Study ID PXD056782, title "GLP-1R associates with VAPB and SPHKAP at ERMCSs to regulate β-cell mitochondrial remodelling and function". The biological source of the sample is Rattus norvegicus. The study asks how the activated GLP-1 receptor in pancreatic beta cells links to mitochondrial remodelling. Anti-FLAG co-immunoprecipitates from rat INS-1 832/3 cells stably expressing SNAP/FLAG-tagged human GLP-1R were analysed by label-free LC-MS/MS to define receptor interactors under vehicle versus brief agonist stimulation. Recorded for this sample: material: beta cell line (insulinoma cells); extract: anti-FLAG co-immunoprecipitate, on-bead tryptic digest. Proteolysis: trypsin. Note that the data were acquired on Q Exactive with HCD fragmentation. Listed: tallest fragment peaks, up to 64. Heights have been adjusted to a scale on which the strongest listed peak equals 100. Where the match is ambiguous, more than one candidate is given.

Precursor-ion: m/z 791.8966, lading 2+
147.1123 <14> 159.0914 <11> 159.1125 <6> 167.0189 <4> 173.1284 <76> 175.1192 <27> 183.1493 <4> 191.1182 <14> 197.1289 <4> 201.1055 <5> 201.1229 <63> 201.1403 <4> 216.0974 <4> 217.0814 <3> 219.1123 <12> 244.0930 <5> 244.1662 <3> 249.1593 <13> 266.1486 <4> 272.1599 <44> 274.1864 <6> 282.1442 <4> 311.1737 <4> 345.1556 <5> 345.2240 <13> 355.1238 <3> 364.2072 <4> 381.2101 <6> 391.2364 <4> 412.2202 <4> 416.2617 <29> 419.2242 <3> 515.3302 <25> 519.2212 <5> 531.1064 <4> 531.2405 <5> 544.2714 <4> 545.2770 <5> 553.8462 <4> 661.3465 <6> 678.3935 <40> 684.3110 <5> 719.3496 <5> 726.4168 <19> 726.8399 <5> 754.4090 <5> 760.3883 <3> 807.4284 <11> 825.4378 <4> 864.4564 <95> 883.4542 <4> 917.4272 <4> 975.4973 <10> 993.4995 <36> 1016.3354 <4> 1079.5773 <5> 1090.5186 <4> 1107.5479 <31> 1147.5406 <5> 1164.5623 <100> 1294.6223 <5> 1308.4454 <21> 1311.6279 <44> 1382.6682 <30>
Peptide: SIAFGNEGEYVAAVR 0.99
PTMs: none
Molecular formula: C70H107N19O23
Theoretical neutral mass: 1581.7787 Da
Error: -0.0 ppm
Share of listed intensity explained: 77%
Backbone bonds with an ion: 13 of 14
Source protein: WD repeat-containing protein 75 (Wdr75, A6INT4)
Position in protein: 159-173
Species: Rattus norvegicus
Neutral mass: 1581.779 Da
Stretches of unproven order: S1-I2
Peaks accounted for: 175.12 y1, 274.19 y2, 345.22 y3, 416.26 y4, 515.33 y5, 678.39 y6, 807.43 y7, 864.46 y8, 993.50 y9, 1107.55 y10, 1164.56 y11, 1311.63 y12, 1382.67 y13, 201.12 b2, 272.16 b3, 419.22 b4, 975.50 y9-H2O, 1090.52 y10-NH3, 1147.54 y11-NH3, 173.13 a2, 244.17 a3, 391.24 a4, 191.12 int AF-CO, 216.10 int NE-CO, 219.11 int AF, 244.09 int NE